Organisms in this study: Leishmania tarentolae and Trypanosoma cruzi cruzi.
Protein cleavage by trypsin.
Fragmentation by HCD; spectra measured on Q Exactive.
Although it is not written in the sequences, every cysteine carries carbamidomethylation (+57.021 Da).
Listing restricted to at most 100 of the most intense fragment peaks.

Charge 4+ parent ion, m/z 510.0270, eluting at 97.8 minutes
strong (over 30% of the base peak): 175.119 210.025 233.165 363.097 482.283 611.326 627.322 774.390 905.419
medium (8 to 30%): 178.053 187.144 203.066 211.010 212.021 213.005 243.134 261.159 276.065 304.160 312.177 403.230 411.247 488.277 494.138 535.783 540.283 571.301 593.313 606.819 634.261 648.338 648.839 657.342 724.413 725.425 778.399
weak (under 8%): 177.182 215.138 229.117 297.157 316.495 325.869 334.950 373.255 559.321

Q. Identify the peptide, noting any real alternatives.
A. ERARELLSDAATLEAVHR
Reliability: very strong

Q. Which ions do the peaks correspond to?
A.
  482.28 y4
  175.12 y1
  611.33 y5
  535.78 b9²⁺
  724.41 y6
  312.18 y2
  657.34 b12²⁺
  411.25 y3
  606.82 b11²⁺
  593.31 y5-H2O
  571.30 b10²⁺
  648.84 b12-H2O²⁺ isotope
  648.34 b12-H2O²⁺
  297.16 y5-H2O²⁺

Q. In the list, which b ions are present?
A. b9, b10, b11 and b12.

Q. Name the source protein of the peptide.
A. Uncharacterized protein (LtaPh_2706400, A0A640KK59, Leishmania tarentolae), residues 498 to 515.

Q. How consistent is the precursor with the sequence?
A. m/z calculated: 510.0264. Resulting error: +1.3 ppm.